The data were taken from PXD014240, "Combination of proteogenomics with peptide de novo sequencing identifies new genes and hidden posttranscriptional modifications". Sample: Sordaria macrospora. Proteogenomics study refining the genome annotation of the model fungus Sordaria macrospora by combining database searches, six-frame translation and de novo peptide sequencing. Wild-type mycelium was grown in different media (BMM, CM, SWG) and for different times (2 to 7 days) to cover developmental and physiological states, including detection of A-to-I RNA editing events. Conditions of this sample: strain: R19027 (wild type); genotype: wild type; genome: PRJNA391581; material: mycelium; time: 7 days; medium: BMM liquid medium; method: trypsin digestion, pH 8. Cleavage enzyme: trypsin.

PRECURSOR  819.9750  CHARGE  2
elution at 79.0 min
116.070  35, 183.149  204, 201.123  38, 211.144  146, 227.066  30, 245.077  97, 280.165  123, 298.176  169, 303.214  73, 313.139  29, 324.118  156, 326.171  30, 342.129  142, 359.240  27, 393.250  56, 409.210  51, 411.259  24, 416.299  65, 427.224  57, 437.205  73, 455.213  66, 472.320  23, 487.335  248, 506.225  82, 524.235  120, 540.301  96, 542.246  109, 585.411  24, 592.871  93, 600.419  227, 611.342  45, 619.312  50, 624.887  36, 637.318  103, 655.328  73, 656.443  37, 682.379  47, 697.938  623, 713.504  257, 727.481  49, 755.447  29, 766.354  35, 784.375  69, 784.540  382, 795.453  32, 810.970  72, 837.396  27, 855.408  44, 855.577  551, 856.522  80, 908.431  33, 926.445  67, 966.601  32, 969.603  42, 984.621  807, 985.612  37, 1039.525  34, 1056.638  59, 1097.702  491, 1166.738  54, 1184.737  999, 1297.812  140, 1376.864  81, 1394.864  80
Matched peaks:
y2: 303.214
y3: 416.299
y4: 487.335
y5: 600.419
y6: 713.504
y7: 784.540
y8: 855.577
y9: 984.621
y10: 1097.702
y11: 1184.737
y11 2+: 592.871
y12: 1297.812
y13: 1394.864
y13 2+: 697.938
y14 2+: 755.447
b2: 245.077
b3: 342.129
b4: 455.213
b5: 542.246
b6: 655.328
b7: 784.375
b8: 855.408
b9: 926.445
b10: 1039.525
y9-H2O: 966.601
y13-H2O: 1376.864
b2-H2O: 227.066
b3-H2O: 324.118
b4-H2O: 437.205
b5-H2O: 524.235
b6-H2O: 637.318
b7-H2O: 766.354
b8-H2O: 837.396
b9-H2O: 908.431
prec-H2O 2+: 810.970
internal-PL-CO: 183.149
internal-LS: 201.123
internal-PL: 211.144
internal-PLS-H2O: 280.165
internal-PLS: 298.176
internal-DPL: 326.171
internal-PLSL: 411.259
internal-PLSLE: 540.301
internal-PLSLEA: 611.342
Possible identities:
1. EDPLSLEAALIAIRK: high, 99%
Theoretical neutral mass: 1637.9352 Da
Matched intensity: 89%
Cleavages seen: 13 of 14
Source protein: UBC core domain-containing protein (SMACR_03355, A0A8S8ZEU0)
Species: Sordaria macrospora